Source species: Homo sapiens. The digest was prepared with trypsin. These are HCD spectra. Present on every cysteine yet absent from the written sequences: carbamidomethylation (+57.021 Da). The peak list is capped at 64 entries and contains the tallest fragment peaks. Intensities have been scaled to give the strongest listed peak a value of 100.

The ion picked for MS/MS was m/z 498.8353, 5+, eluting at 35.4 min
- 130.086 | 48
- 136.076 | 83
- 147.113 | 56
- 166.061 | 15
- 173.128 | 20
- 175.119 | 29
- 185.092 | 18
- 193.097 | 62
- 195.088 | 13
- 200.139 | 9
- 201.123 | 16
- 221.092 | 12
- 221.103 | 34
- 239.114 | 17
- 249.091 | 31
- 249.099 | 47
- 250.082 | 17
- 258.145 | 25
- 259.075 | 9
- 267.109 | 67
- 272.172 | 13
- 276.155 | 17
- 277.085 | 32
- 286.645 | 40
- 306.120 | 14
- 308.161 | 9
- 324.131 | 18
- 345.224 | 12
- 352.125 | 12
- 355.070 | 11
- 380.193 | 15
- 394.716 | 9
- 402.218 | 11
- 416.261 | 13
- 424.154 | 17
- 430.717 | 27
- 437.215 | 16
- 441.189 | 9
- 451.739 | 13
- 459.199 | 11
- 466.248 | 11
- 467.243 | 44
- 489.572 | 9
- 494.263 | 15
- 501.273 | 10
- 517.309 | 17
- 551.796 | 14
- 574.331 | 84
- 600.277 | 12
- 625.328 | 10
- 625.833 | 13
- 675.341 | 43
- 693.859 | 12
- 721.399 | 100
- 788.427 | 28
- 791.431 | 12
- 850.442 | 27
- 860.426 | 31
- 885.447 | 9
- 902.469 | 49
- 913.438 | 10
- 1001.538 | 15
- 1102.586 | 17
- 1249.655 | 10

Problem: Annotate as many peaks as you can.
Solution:
147.113,y1
276.155,y2
675.341,y5
788.427,y6
394.716,y6++
902.469,y7
451.739,y7++
1001.538,y8
501.273,y8++
1102.586,y9
551.796,y9++
1249.655,y10
625.328,y10++
693.859,y11++
380.193,b3
437.215,b4
600.277,b5
130.086,y1-NH3
258.145,y2-H2O
885.447,y7-NH3
306.120,int(EHG-H2O)
324.131,int(EHG)
136.076,immonium Y
625.833,y10++ iso1

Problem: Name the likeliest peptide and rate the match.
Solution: IEHGYENM[Oxidation]NHFTVNLNREEK (confident)